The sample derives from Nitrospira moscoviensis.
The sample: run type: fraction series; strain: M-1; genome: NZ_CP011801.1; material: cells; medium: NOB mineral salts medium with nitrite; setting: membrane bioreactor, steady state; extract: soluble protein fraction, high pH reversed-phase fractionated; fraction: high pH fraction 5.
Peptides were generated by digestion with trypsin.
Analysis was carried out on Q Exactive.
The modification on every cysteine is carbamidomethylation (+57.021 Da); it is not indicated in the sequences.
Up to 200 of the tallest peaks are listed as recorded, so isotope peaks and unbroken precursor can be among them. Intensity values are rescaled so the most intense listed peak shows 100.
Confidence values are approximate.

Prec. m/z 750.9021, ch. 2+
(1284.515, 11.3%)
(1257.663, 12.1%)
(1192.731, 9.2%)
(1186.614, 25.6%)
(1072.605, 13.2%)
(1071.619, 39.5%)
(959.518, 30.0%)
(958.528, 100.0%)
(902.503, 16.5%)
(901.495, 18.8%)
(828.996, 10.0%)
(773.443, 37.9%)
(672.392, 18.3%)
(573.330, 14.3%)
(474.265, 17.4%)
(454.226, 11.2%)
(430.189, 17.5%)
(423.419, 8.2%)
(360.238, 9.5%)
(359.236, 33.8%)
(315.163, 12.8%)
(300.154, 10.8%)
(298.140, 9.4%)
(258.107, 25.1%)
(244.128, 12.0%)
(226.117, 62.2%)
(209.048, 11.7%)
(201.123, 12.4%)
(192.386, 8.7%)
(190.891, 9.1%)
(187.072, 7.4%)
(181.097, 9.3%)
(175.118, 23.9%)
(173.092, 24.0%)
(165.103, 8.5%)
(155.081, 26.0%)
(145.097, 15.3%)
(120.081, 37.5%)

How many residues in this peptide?
The peptide is 15 residues long.

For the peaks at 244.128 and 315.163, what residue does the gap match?
The gap comes to 71.035. The residue that fits is alanine (A), residue mass 71.037.

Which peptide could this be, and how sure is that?
ATAADLGQTVVDALR
Estimated probability: 99%

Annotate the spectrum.
y1 +R: 175.118
y3 +AL: 359.236
y4 +D: 474.265
y5 +V: 573.330
y6 +V: 672.392
y7 +T: 773.443
y8 +Q: 901.495
y9 +G: 958.528
y10 +L: 1071.619
y11 +D: 1186.614
y12 +A: 1257.663
b2 +AT: 173.092
b3 +A: 244.128
b4 +A: 315.163
b5 +D: 430.189
b2-H2O: 155.081
b3-H2O: 226.117
a2: 145.097
internal TV: 201.123
internal AAD: 258.107
internal ADL: 300.154
y3 13C: 360.238
y8 13C: 902.503

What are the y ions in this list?
y1, y3, y4, y5, y6, y7, y8, y9, y10, y11 and y12.

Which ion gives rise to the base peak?
m/z 958.528 is assigned as y9, that is, the last 9 residues (GQTVVDALR), charge 1+.